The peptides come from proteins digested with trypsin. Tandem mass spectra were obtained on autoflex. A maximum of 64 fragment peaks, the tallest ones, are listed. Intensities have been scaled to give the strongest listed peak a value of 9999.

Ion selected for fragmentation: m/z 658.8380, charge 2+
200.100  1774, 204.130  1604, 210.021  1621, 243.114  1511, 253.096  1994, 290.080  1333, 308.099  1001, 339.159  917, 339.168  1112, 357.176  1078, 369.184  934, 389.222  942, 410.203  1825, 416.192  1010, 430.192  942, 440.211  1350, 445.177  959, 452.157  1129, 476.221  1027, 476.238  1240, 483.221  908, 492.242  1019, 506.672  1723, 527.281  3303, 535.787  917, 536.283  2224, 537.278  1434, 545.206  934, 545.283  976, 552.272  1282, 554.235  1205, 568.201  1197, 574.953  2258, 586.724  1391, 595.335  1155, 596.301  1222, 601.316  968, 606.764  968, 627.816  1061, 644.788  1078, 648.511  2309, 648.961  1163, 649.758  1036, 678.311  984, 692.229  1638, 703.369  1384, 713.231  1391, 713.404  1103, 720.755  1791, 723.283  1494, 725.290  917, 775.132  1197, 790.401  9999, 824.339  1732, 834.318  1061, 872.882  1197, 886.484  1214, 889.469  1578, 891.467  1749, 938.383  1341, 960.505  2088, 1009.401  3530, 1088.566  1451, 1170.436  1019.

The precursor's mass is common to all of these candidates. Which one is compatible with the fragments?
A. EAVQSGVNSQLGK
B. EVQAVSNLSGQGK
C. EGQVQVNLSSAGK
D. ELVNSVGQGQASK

Candidate B. The matched b and y ions number 2 for A, 9 for B, 1 for C and 0 for D.

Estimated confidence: 99%
Matched peaks:
| m/z | ion |
|---|---|
| 790.401 | y8+ |
| 527.281 | b5+ |
| 960.505 | y10+ |
| 410.203 | b4-H2O+ |
| 204.130 | y2+ |
| 889.469 | y9+ |
| 1088.566 | y11+ |
| 703.369 | y7+ |
| 476.238 | y5+ |
| 596.301 | b6-H2O+ |
| 339.168 | b3-H2O+ |
| 357.176 | b3+ |
| 535.787 | y11-H2O++ |